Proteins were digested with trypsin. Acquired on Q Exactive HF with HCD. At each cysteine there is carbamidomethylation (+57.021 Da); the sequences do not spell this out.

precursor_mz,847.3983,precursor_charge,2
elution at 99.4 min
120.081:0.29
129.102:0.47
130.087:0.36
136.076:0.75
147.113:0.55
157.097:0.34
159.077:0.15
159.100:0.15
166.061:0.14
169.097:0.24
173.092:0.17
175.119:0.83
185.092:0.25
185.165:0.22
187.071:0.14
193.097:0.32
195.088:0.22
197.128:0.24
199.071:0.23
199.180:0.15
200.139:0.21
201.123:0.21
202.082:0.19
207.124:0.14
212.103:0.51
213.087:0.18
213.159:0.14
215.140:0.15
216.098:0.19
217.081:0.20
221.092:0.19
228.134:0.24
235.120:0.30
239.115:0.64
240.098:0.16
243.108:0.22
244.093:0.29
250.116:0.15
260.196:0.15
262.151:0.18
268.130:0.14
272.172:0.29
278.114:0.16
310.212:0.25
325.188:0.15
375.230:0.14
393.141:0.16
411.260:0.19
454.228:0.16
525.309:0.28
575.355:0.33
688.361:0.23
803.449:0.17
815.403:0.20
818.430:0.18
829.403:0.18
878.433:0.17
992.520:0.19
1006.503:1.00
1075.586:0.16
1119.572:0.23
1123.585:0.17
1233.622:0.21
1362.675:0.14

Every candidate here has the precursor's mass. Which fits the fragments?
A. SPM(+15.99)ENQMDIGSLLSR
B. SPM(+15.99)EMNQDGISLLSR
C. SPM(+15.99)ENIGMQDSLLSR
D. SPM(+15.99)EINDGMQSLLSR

SPM(+15.99)ENIGMQDSLLSR (C). Counting the matched b and y ions gives 8 for A, 7 for B, 10 for C and 8 for D.

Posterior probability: 0.99
Peak identities: a2 157.097; y1 175.119; b2 185.092; y2 262.151; b3-CH4SO 268.130; y3 375.230; y5 575.355; precursor-CH4SO^2 815.403; y7 818.430; y9 1006.503; y10 1119.572; y11 1233.622; y12 1362.675